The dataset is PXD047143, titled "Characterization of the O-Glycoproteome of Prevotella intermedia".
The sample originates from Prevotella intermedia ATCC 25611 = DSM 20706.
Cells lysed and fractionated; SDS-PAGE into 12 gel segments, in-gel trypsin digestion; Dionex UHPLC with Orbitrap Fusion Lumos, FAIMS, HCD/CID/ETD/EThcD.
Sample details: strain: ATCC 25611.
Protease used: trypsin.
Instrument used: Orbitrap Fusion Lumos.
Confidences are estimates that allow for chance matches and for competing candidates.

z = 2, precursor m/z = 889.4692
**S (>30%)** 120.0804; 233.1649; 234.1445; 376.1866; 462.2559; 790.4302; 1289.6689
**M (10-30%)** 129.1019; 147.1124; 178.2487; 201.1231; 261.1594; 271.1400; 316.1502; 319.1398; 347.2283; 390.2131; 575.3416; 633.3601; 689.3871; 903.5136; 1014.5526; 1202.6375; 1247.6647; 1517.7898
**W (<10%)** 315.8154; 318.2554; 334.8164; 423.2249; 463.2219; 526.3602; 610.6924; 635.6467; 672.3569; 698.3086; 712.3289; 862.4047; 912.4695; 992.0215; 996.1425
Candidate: FLDLSGNQLTNIDLSK [high, 99%]
Modifications: none
Formula: C78H128N20O27
Monoisotopic mass: 1776.9258 Da
Cleavages seen: 12 of 15
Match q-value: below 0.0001
Interpreted peaks: {"147.1124": "y1", "234.1445": "y2", "347.2283": "y3", "462.2559": "y4", "575.3416": "y5", "689.3871": "y6", "790.4302": "y7", "903.5136": "y8", "1202.6375": "y11", "1289.6689": "y12", "1517.7898": "y14", "261.1594": "b2", "376.1866": "b3", "129.1019": "y1-H2O", "672.3569": "y6-NH3", "1014.5526": "y9-NH3", "233.1649": "a2", "201.1231": "int LS", "316.1502": "int DLS", "120.0804": "immonium F"}